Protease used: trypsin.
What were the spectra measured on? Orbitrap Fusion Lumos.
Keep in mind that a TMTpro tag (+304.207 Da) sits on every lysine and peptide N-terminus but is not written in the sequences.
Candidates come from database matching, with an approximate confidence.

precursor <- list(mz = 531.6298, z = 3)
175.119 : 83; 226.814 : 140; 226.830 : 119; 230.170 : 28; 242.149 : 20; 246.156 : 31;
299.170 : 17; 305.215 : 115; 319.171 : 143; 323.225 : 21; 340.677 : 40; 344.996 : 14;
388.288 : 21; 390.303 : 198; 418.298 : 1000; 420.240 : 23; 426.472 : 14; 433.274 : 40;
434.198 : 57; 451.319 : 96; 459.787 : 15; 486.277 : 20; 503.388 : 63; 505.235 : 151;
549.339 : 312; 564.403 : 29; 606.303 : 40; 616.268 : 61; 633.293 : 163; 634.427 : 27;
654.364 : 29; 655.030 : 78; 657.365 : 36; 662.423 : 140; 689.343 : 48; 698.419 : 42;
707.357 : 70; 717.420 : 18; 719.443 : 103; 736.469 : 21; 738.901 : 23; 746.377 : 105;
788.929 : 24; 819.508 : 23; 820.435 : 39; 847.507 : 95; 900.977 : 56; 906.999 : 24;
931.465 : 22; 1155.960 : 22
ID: LMLGQLQADSGR (prob. 0.99)
Modified residues: only the fixed ones
Chemical formula: C61[13C]7H118N18[15N]2O21S
Theoretical neutral mass: 1591.8677 Da
Explained intensity: 69%
Backbone bonds with an ion: 10 of 11
Observed mass: 1591.868 Da
Peak annotations: 175.119 is y1 | 319.171 is y3 | 434.198 is y4 | 505.235 is y5 | 633.293 is y6 | 746.377 is y7 | 931.465 is y9 | 418.298 is b1 | 549.339 is b2 | 662.423 is b3 | 719.443 is b4 | 847.507 is b5 | 616.268 is y6-NH3 | 390.303 is a1 | 634.427 is a3 | 819.508 is a5 | 242.149 is internal-QL | 299.170 is internal-LGQ | 305.215 is cleaved tag